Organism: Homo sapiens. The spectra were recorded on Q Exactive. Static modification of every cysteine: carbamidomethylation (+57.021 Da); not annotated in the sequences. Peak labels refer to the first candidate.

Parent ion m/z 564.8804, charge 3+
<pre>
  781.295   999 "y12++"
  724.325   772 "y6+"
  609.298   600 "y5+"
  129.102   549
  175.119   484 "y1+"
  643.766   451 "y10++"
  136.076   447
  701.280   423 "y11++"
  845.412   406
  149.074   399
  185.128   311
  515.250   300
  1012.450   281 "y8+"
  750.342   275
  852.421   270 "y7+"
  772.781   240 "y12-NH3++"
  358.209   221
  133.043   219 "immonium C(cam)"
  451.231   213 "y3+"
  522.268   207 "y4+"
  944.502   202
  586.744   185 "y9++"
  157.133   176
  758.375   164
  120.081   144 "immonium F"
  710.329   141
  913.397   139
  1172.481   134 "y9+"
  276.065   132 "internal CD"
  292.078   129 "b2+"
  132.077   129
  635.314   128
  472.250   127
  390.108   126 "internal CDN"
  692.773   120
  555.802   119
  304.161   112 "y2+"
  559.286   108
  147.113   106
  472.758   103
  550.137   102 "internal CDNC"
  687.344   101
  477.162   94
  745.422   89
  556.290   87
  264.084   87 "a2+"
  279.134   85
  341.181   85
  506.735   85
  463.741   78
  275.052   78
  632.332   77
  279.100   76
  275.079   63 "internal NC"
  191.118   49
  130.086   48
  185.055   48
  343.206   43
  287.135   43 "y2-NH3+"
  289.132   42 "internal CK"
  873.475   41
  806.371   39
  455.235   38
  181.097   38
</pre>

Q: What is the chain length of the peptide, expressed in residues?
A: Number of residues: 13.

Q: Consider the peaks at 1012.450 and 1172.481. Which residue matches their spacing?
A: Gap: 160.031 | Match: cysteine (C) with carbamidomethylation | Residue mass: 160.031

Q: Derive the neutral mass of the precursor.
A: 1691.619 Da, i.e. (m/z − 1.00728) × 3.

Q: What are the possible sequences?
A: MCDNCCKDSAFER (prob. 99%)